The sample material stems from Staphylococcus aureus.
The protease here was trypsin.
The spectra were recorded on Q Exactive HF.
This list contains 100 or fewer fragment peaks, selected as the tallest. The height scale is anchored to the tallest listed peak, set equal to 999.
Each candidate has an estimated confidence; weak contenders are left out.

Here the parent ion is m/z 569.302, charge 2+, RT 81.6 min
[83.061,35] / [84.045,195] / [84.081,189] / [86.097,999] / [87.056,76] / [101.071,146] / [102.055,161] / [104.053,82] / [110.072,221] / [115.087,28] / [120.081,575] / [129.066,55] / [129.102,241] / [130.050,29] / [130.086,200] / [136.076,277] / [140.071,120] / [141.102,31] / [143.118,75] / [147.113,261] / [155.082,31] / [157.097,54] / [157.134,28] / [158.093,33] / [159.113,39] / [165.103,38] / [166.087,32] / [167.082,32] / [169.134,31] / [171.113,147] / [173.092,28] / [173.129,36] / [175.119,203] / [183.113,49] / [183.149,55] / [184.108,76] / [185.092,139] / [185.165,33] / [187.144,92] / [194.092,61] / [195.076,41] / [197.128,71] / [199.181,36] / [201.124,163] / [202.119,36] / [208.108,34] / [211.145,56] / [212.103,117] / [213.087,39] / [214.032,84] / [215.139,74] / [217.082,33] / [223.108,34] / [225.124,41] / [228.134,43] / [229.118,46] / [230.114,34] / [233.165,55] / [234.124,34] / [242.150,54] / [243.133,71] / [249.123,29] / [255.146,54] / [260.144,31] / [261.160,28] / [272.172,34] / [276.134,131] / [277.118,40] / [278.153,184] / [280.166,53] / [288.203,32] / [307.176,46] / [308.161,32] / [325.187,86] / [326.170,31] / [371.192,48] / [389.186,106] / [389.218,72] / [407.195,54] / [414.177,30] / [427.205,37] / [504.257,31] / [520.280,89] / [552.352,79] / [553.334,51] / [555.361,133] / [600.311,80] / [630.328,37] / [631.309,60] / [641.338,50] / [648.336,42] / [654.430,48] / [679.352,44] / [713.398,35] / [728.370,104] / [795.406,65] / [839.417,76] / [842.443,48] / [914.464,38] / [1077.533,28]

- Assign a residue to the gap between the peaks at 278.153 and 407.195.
  A gap of 129.042 fits glutamate (E), residue mass 129.043.

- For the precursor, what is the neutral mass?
  It comes to 1136.589 Da, via (m/z − 1.00728) × 2.

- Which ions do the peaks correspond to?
  147.113 y1 +K
278.153 y2 +M
407.195 y3 +E
520.280 y4 +L
648.336 y5 +Q
795.406 y6 +F
230.114 b2 +QT
129.102 y1-H2O
130.086 y1-NH3
260.144 y2-H2O
389.186 y3-H2O
630.328 y5-H2O
631.309 y5-NH3
212.103 b2-H2O
213.087 b2-NH3
325.187 b3-H2O
326.170 b3-NH3
600.311 b5-H2O
713.398 b6-H2O
842.443 b7-H2O
101.071 a1
202.119 a2
371.192 QLE internal
389.218 LFQ internal
84.045 imm(E-H2O)
84.081 imm(K-NH3)
86.097 imm(L/I)
102.055 imm(E)
104.053 imm(M)
120.081 imm(F)

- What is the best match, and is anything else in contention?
  QTLFQLEMK (prob. 99%)

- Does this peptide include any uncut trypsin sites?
  None.

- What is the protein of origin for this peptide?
  Transcription antitermination protein NusB (nusB, P65577), residues 12 to 20.

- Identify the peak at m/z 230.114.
  That peak, m/z 230.114, is b2: the first 2 residues (QT), charge 1+.